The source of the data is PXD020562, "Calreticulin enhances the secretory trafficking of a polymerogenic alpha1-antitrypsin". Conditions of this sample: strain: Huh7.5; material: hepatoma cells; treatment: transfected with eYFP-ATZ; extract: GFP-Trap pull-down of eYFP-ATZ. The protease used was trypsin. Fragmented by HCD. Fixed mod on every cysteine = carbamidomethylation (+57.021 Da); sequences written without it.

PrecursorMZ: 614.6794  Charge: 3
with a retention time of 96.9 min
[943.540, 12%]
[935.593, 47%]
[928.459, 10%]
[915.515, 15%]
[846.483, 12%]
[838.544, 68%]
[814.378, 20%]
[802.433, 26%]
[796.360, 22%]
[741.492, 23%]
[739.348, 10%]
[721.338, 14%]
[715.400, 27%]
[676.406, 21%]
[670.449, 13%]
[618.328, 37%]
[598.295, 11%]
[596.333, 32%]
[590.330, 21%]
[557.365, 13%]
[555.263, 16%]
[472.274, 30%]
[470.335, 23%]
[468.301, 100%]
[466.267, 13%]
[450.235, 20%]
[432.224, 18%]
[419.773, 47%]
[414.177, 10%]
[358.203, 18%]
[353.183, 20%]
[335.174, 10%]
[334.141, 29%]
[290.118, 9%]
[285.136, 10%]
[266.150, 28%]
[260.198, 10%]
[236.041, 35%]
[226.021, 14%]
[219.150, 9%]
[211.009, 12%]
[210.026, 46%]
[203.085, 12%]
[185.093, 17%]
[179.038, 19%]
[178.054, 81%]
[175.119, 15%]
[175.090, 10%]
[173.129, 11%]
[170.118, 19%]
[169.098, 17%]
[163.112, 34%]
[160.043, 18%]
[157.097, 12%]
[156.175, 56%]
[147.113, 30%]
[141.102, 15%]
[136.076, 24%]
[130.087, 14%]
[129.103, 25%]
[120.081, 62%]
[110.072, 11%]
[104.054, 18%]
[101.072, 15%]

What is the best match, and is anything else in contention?
  MASPPAPSPAPPAISPIIK 99%

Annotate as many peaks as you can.
104.054: immonium M | 129.103: y1-H2O | 130.087: y1-NH3 | 147.113: y1 | 175.090: a2 | 203.085: b2 | 260.198: y2 | 266.150: internal PPA | 290.118: b3 | 353.183: internal ASPP | 419.773: y8++ | 450.235: internal PPAPS | 466.267: internal PPAIS | 468.301: y9++ | 470.335: y4 | 555.263: b6 | 557.365: y5 | 670.449: y6 | 721.338: b8-H2O | 739.348: b8 | 741.492: y7 | 838.544: y8 | 935.593: y9

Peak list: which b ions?
b2, b3, b6 and b8.

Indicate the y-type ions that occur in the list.
y1, y2, y4, y5, y6, y7, y8 and y9.

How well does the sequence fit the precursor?
The calculated m/z comes out at 614.6780, for an error of +2.3 ppm.